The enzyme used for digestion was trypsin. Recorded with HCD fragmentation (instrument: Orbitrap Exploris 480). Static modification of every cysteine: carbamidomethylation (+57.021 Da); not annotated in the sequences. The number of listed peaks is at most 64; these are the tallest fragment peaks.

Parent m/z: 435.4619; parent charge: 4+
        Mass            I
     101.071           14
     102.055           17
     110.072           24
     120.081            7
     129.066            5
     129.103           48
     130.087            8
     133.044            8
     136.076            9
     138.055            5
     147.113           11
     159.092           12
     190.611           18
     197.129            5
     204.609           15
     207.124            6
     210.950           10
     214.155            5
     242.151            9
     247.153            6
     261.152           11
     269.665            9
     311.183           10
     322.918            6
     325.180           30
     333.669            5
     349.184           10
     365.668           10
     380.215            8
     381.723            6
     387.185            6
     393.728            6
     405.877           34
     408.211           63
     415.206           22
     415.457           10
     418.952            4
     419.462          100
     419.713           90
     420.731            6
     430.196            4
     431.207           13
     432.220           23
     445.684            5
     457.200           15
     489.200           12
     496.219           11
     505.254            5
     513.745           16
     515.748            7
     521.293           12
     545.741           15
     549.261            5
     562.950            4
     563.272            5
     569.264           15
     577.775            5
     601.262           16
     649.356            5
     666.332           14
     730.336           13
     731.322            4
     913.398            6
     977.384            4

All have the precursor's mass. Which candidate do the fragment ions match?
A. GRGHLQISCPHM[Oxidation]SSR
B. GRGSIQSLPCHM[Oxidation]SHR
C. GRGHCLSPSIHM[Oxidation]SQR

Answer: A
Matched b and y ions by option: 17 for A, 0 for B and 2 for C.

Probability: 0.98
Fragment matches:
| m/z | ion |
|---|---|
| 419.462 | precursor-CH4SO++++ |
| 419.713 | precursor-CH4SO++++ isotope |
| 408.211 | b4+ |
| 325.180 | b6++ |
| 110.072 | imm(H) |
| 432.220 | y4-CH4SO+ |
| 415.206 | b11+++ |
| 513.745 | y9-CH4SO++ |
| 601.262 | y10-NH3++ |
| 204.609 | b4++ |
| 457.200 | y8-CH4SO++ |
| 545.741 | y9++ |
| 666.332 | y6-CH4SO+ |
| 101.071 | imm(Q) |
| 431.207 | precursor-NH3++++ |
| 730.336 | y6+ |
| 489.200 | y8++ |
| 521.293 | b5+ |
| 496.219 | y4+ |
| 261.152 | b5++ |
| 349.184 | y3+ |
| 365.668 | y6++ |
| 133.044 | imm(C(cam)) |
| 380.215 | a4+ |
| 381.723 | b7++ |
| 913.398 | y8-CH4SO+ |
| 333.669 | y6-CH4SO++ |
| 649.356 | b6+ |
| 505.254 | b9++ |
| 445.684 | y7++ |
| 977.384 | y8+ |